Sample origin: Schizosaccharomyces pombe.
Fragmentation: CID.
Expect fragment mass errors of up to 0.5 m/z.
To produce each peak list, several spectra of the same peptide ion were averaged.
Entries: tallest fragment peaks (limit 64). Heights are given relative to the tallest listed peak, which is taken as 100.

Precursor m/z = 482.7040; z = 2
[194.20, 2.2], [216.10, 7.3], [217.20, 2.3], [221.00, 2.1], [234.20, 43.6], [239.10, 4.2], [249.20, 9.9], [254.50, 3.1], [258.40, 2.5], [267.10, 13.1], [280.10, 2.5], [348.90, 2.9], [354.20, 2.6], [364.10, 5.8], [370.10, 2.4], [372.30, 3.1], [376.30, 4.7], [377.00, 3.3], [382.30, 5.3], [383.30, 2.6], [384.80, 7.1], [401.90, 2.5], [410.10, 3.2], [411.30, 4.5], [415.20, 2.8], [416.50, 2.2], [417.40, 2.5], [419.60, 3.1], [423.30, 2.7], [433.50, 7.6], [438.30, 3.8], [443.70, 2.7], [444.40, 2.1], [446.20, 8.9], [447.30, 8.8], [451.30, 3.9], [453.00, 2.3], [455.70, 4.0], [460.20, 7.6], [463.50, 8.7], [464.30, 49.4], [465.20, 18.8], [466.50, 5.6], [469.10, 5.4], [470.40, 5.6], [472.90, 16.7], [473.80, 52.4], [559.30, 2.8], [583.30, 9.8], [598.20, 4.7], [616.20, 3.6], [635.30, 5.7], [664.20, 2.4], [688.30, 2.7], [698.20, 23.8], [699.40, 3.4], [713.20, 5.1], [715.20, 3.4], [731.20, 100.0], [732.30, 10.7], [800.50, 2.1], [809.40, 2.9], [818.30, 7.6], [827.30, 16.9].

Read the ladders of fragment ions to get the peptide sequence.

The precursor ion (m/z 482.7040, charge 2+) has a neutral mass of 963.393 Da.

y ladder from the C-terminus, baseline water + proton = 19.018:
y2 234.20: +215.18 = possibly K/Q + S, or N + T (order not shown)
y ion 583.30: +349.10 = possibly W + Y (order not shown)
y ion 698.20: +114.90 = D
y ion 827.30: +129.10 = E
Going from the last y ion to the whole peptide (MH+): 137.10 = H

From the N-terminus, the b series, with one proton (1.007) as its origin:
b2 267.10: +266.09 = possibly C + Y, or E + H (order not shown)
b4 469.10: +202.00 = possibly A + M, or C + V, or D + S, or T + T (order not shown)
b5 616.20: +147.10 = F
b6 731.20: +115.00 = D
b7 818.30: +87.10 = S
Gap between the last b ion and the whole peptide (MH+, less water): 128.09 = K/Q

b 469.10 plus y 583.30 differs from the neutral mass plus two protons by 86.99 = S

The matching sequence is HEDSFDSK, which has a calculated mass of 963.393 Da. Note that the steps do not separate K from Q.

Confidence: 99%
Identified fragments:
y2-18: 216.10
y2: 234.20
a2: 239.10
b2: 267.10
a3: 354.20
b3-18: 364.10
b4: 469.10
parent-18^2: 473.80
y5: 583.30
b5-18: 598.20
b5: 616.20
y6: 698.20
b6-18: 713.20
b6: 731.20
b6+i: 732.30
y7-18: 809.40
b7: 818.30
y7: 827.30